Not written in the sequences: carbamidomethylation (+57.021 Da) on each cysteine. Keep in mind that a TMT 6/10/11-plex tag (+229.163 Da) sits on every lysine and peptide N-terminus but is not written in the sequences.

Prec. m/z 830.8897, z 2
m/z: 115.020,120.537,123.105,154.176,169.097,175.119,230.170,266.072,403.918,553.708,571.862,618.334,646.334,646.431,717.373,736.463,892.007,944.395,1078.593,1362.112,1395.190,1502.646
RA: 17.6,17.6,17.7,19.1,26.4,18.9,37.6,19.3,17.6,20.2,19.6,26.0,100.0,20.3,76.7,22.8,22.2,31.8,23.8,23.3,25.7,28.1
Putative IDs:
1) SSAGNAPCSPCPAR (60%)
Observed mass: 1659.765 Da
Marked peaks: 175.119 y1, 230.170 intact tag, 646.334 b5, 717.373 b6, 944.395 y8

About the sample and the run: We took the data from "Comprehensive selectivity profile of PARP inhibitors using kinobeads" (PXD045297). The sample is from Homo sapiens. The sample: material: lysate mix of HEK293, K-562, HepG2 cells and placenta; method: kinobeads pull-down, TMT labelled. The peptides come from proteins digested with trypsin.